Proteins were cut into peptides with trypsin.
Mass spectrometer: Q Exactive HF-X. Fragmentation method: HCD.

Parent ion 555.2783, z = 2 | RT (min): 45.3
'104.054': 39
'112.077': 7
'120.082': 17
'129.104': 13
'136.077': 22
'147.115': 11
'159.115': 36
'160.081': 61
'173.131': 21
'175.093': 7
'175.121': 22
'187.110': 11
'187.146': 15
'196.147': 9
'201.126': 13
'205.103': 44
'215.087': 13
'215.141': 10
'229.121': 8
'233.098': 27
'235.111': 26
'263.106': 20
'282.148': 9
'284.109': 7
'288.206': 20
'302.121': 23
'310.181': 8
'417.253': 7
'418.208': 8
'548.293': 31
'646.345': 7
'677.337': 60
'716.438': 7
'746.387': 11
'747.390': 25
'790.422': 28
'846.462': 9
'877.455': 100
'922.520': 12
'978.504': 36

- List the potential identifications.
  #1 MTSIEMEIR, high

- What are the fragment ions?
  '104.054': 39 Imm-M
'112.077': 7 ?
'120.082': 17 ?
'129.104': 13 ?
'136.077': 22 ?
'147.115': 11 ?
'159.115': 36 ?
'160.081': 61 ?
'173.131': 21 internal SI-CO
'175.093': 7 ?
'175.121': 22 y1
'187.110': 11 ?
'187.146': 15 ?
'196.147': 9 ?
'201.126': 13 internal SI
'205.103': 44 a2
'215.087': 13 b2-H2O
'215.141': 10 ?
'229.121': 8 ?
'233.098': 27 b2
'235.111': 26 ?
'263.106': 20 ?
'282.148': 9 ?
'284.109': 7 ?
'288.206': 20 y2
'302.121': 23 b3-H2O
'310.181': 8 ?
'417.253': 7 y3
'418.208': 8 ?
'548.293': 31 y4
'646.345': 7 ?
'677.337': 60 y5
'716.438': 7 ?
'746.387': 11 ?
'747.390': 25 ?
'790.422': 28 y6
'846.462': 9 ?
'877.455': 100 y7
'922.520': 12 ?
'978.504': 36 y8

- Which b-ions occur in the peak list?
  b2.

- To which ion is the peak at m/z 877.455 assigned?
  m/z 877.455 is y7: the last 7 residues (SIEMEIR), charge 1+.

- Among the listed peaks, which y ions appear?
  y1, y2, y3, y4, y5, y6, y7 and y8.